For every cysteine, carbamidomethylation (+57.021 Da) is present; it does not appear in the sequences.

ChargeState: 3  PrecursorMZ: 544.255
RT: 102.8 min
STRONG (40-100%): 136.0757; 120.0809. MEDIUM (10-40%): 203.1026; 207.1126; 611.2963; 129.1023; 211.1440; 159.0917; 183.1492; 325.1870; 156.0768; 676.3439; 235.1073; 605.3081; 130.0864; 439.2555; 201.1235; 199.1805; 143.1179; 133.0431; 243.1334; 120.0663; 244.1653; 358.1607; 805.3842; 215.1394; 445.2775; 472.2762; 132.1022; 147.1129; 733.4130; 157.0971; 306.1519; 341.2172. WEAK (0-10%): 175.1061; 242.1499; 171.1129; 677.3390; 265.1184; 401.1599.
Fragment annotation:
- y1+ +K, 147.1129
- y4+ +ANL, 445.2775
- y5+ +C, 605.3081
- y6+ +A, 676.3439
- y7+ +E, 805.3842
- b2+ +SF, 235.1073
- y1-H2O+, 129.1023
- y1-NH3+, 130.0864
- a2+, 207.1126
- int LED, 358.1607
- immonium F, 120.0809
- immonium C(cam), 133.0431
- immonium Y, 136.0757
Ranking:
1. SFLEDYAEACANLK, 90%
Modifications: only the fixed ones | Matched intensity: 45% | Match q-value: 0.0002 | Source protein: CS domain-containing protein (NEMVEDRAFT_v1g245344, A7SHP9) | Protein's organism: Nematostella vectensis | Precursor neutral mass: 1629.743 Da

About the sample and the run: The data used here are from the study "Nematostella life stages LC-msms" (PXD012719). Organism(s): Nematostella vectensis. Digest: trypsin. Instrument = Q Exactive; fragmentation = HCD.